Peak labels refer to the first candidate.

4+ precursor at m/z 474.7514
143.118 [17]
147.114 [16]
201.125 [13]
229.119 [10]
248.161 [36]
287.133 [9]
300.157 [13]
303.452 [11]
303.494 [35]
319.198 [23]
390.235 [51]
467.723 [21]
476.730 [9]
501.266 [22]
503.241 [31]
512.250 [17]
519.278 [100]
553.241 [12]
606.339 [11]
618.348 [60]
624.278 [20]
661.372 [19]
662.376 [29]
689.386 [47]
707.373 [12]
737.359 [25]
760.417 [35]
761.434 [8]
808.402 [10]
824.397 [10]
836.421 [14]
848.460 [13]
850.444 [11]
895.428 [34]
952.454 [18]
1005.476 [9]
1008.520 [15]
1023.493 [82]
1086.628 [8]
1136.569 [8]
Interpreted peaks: y1 +K (147.114) | y2 +T (248.161) | y3 +A (319.198) | y4 +A (390.235) | y5 +E (519.278) | y6 +V (618.348) | y7 +A (689.386) | y8 +A (760.417) | y12 (1086.628) | b4 (287.133) | b11 (952.454) | b11++ (476.730) | b12 +A (1023.493) | b12++ (512.250) | b13 +I (1136.569) | y5-H2O (501.266) | b11-H2O++ (467.723) | b12-H2O (1005.476) | b12-H2O++ (503.241) | int ID-CO (201.125) | int ID (229.119) | int IDA (300.157)
Best hit: GAGTIDASHAAAIAAVEAATK [0.99]
Mods: none | Calculated mass: 1894.9749 Da | Cleavages seen: 12 of 20 | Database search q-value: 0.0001 | Protein: Pyruvate kinase (Pyk, O62619) | Stretches of unproven order: G1-T4, I5-H9

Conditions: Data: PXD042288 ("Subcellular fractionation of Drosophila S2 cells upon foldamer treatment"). The sample under study is from Drosophila melanogaster. Sample details: material: cultured cells; medium: Schneider's Drosophila medium; time: 48 h. Proteins were cut into peptides with trypsin. Acquisition details: instrument Q Exactive HF, fragmentation HCD.